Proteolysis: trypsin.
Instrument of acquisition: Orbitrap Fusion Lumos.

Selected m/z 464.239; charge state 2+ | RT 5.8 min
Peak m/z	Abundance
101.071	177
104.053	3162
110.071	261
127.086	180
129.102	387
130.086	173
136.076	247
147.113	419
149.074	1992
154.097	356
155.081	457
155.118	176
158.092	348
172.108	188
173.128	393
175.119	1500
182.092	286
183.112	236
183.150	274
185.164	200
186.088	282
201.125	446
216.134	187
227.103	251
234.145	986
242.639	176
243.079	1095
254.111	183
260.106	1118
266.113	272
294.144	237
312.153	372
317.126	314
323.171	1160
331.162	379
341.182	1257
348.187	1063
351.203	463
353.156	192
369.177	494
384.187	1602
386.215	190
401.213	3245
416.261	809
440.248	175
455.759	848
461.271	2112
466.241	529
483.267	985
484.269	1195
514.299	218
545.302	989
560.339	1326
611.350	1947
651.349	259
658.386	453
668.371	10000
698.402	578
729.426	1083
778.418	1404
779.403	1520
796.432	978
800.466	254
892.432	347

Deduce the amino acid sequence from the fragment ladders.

From precursor m/z 464.239 and charge 2+, the neutral mass comes to 926.463 Da.

Reading the y ions from the C-terminus, with water plus a proton (19.018) as the start:
y1 175.119: +156.101 = R
y3 401.213: +226.094 = maybe E + P; order not shown
y4 514.299: +113.086 = L/I
y5 611.350: +97.051 = P
y6 668.371: +57.021 = G
y7 796.432: +128.061 = Q
The gap from the last y ion to the whole peptide (MH+) is 131.04, which corresponds to M

b ions read from the N-terminal end; the starting point is a proton (1.007):
b2 260.106: +259.099 = maybe C(+57.02) + V, or M + Q; order not shown
b3 317.126: +57.020 = G

Putting the steps together: MQGPL(226.094 Da)R. This is not a full sequence. Leu and Ile weigh the same, so both are written L.

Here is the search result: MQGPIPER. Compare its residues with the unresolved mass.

- PE: calculated 226.095, observed 226.094
The whole peptide comes to 926.464 Da, against 926.463 measured.

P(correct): 0.99
Fragment matches:
101.07  imm(Q)
104.05  imm(M)
127.09  GP-CO internal
155.08  GP internal
158.09  y1-NH3
175.12  y1
186.09  QG internal
227.10  PE internal
243.08  b2-NH3
260.11  b2
317.13  b3
384.19  y3-NH3
401.21  y3
514.30  y4
611.35  y5
651.35  y6-NH3
668.37  y6
778.42  y7-H2O
779.40  y7-NH3
796.43  y7